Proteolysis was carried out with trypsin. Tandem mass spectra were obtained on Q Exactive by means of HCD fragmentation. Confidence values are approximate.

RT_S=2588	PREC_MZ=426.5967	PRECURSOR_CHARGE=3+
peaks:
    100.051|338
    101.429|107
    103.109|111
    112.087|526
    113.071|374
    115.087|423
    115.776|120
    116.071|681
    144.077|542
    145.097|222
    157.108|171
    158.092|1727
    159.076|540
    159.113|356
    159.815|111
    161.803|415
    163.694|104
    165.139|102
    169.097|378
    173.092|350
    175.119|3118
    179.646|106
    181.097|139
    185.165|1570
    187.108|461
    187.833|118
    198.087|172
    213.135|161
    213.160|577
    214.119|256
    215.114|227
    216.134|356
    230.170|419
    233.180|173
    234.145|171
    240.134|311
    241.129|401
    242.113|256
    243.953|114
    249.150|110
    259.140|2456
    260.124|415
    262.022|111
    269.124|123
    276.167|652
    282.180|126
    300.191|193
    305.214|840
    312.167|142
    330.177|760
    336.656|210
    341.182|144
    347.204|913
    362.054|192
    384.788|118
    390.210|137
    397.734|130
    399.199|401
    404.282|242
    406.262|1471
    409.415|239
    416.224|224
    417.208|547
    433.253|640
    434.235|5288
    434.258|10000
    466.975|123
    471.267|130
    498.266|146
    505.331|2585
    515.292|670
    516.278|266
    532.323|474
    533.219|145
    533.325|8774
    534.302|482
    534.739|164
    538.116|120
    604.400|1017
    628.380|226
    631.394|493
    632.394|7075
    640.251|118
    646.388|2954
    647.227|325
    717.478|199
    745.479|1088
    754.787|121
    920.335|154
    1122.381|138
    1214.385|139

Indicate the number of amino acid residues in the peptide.
9 amino acid residues.

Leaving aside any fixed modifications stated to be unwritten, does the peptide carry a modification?
Affirmative: a TMTpro tag on the N-terminus.

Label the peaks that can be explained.
* 434.258 = b1+
* 533.325 = b2+
* 632.394 = b3+
* 434.235 = y4+
* 175.119 = y1+
* 646.388 = y6+
* 505.331 = a2+
* 259.140 = y2-NH3+
* 158.092 = y1-NH3+
* 185.165 = internal VI-CO
* 406.262 = a1+
* 745.479 = b4+
* 604.400 = a3+
* 347.204 = y3+
* 305.214 = tag ion
* 330.177 = y3-NH3+
* 515.292 = y5-H2O+
* 276.167 = y2+
* 213.160 = internal VI
* 417.208 = y4-NH3+
* 159.076 = internal SA
* 112.087 = immonium R-NH3
* 187.108 = internal VS
* 260.124 = internal SAT
* 169.097 = internal VS-H2O
* 159.113 = internal VS-CO
* 216.134 = y6+++
* 173.092 = internal AT
* 516.278 = y5-NH3+
* 242.113 = internal SAT-H2O
* 628.380 = y6-H2O+
* 416.224 = y4-H2O+
* 145.097 = internal AT-CO
* 717.478 = a4+
* 300.191 = internal IVS
* 157.108 = y1-H2O+
* 282.180 = y8+++

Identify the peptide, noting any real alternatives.
[+304.2071]-EVVIVSATR
Confidence: 0.99